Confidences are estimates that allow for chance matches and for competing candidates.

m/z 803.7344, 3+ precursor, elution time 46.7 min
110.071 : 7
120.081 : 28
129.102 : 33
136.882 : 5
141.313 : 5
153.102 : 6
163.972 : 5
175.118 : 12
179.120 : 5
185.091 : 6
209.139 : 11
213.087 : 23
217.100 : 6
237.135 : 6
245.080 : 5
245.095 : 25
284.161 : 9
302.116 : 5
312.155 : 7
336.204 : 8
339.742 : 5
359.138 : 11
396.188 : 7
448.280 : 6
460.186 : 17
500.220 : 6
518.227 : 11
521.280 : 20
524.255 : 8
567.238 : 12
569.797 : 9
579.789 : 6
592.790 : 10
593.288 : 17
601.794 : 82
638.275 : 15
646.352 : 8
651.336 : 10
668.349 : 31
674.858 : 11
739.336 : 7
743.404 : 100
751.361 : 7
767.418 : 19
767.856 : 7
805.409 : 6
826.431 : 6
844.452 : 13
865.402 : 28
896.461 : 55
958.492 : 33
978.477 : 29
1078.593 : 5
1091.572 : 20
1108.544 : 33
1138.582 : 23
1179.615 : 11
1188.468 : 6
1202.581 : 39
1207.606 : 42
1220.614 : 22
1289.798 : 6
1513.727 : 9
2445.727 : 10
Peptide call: HVVGQFVEPDVPM(+15.99)NTPGTALER
Est. probability: 0.99
PTMs: oxidation on M13 | Formula: C105H165N29O34S | Theoretical neutral mass: 2408.1794 Da | Share of listed intensity explained: 70% | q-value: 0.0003 | From protein: SMP domain-containing protein (LOC100809281, I1L849) | Protein's organism: Glycine max | Order not fixed by the main ion series: H1-V2, G4-Q5, P9-D10, P12-M13, G17-E21
Fragment assignments:
  110.07 immonium H
  120.08 immonium F
  175.12 y1
  185.09 internal PD-CO
  209.14 a2
  213.09 internal PD
  217.10 internal PM(+15.99)-CO
  237.14 b2
  245.10 internal PM(+15.99)
  312.16 internal PDV
  336.20 b3
  359.14 internal PM(+15.99)N
  460.19 internal PM(+15.99)NT
  521.28 b5
  569.80 y11-CH4SO 2+
  592.79 y11-H2O 2+
  593.29 y11-NH3 2+
  601.79 y11 2+
  646.35 y6
  651.34 y12 2+
  668.35 b6
  743.40 y7
  767.42 b7
  826.43 y8-H2O
  844.45 y8
  896.46 b8
  958.49 y9
  1108.54 b10
  1138.58 y11-CH4SO
  1179.62 a11
  1202.58 y11
  1207.61 b11
  1513.73 y14

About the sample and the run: Sample details: organism: Glycine max; material: soybean protein isolate; extract: alkaline extraction, acid precipitation, soluble at pH 7.2, ultrafiltration 3 kDa. The digestion used trypsin. Acquisition: HCD on Orbitrap Exploris 480.